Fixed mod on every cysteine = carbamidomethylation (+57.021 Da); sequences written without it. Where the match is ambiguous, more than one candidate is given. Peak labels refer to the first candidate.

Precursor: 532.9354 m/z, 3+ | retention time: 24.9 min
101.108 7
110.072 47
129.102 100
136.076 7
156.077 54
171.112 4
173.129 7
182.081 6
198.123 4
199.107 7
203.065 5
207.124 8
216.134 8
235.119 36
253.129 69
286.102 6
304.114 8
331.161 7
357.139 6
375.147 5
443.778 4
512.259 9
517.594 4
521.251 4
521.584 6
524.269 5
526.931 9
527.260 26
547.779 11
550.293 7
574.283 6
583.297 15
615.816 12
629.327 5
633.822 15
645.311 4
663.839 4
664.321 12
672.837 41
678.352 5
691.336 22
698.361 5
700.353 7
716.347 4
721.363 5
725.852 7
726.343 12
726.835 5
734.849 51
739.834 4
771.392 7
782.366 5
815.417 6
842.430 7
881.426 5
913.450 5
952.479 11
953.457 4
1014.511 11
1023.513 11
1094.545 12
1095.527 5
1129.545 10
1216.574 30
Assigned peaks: {"y1 +H": 156.077, "y2 +P": 253.129, "y6": 782.366, "y8 +AV": 952.479, "y9 +A": 1023.513, "y9++": 512.259, "y10 +A": 1094.545, "y10++": 547.779, "y11++ +A": 583.297, "y12++ +T": 633.822, "y13++ +D": 691.336, "y14++ +S": 734.849, "b2 +KS": 216.134, "b3 +D": 331.161, "b6 +TAA": 574.283, "b9 +AAV": 815.417, "b11++ +RQ": 550.293, "b12++ +M": 615.816, "b13++ +N": 672.837, "b14++ +P": 721.363, "y2-H2O": 235.119, "y14-H2O++": 725.852, "y14-NH3++": 726.343, "b2-H2O": 198.123, "b2-NH3": 199.107, "b13-NH3++": 664.321, "a1": 101.108, "prec-H2O+++": 526.931, "prec-NH3+++": 527.260, "int AV": 171.112, "int SD": 203.065, "int SDT-H2O": 286.102, "int SDT": 304.114, "Imm-H": 110.072}
Sequences that fit:
1) KSDTAAAAVRQMNPH (0.99)
Mods: none
Chemical formula: C65H109N23O22S
Error: +0.3 ppm
Matched intensity: 66%
Bonds covered: 12 of 14
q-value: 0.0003
Taxon: Homo sapiens
Measured neutral mass: 1595.784 Da
Specificity: one end was not made by the enzyme
Order not fixed by the main ion series: A8-V9, R10-Q11

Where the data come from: The sample comes from Homo sapiens. Sample conditions: material: prefrontal cortex, sarkosyl-insoluble filament extract; clinical group: FTLD-TDP type C; extract: sarkosyl-insoluble, chymotrypsin digest; fraction: 3. The proteins had been digested by chymotrypsin. The peptide ions were fragmented by HCD; the mass spectrometer was Q Exactive Plus.